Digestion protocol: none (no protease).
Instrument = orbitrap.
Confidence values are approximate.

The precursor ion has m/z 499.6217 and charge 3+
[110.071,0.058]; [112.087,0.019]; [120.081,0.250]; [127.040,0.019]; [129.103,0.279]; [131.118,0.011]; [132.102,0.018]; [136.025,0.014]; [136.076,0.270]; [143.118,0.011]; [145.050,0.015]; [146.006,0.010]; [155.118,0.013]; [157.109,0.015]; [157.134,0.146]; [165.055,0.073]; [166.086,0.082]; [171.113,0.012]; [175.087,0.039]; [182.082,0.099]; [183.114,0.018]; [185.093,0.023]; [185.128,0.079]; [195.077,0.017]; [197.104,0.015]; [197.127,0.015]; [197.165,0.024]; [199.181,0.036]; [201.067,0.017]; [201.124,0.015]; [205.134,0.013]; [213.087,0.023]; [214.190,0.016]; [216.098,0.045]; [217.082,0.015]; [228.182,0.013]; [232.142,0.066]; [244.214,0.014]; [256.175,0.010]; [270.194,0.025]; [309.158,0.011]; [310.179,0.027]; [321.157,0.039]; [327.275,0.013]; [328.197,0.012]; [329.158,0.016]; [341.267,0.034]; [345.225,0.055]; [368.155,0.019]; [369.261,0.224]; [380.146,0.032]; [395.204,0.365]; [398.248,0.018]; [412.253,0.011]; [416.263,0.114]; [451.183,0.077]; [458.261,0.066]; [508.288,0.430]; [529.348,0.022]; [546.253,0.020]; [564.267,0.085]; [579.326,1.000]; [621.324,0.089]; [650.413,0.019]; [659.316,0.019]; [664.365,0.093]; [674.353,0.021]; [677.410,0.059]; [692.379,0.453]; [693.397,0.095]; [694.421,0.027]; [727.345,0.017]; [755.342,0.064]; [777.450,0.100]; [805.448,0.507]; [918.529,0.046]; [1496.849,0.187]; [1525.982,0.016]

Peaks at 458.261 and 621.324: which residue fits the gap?
Spacing 163.063 -> tyrosine (Y), residue mass 163.063.

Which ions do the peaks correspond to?
182.082 [y1+]; 395.204 [y3+]; 508.288 [y4+]; 579.326 [y5+]; 458.261 [b4+]; 621.324 [b5+]; 805.448 [b7+]; 918.529 [b8+]; 321.157 [y2-NH3+]; 674.353 [b6-H2O+]; 214.190 [a2+]; 777.450 [a7+]; 1496.849 [p+]; 143.118 [internal IG-CO]; 157.134 [internal AL-CO]; 171.113 [internal IG]; 185.128 [internal AL]; 217.082 [internal TD]; 380.146 [internal TDY]; 398.248 [internal AIGR]; 451.183 [internal TDYA]; 112.087 [immonium R-NH3]; 136.076 [immonium Y]

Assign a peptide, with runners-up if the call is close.
KITDYALIAIGRY - very high

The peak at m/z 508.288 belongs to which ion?
Ion: y4+. m/z: 508.288. Corresponds to the last 4 residues (IGRY), charge 1+.

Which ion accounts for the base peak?
Peak at m/z 579.326, assigned y5+: the last 5 residues (AIGRY), charge 1+.

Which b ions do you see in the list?
b4, b5, b7 and b8.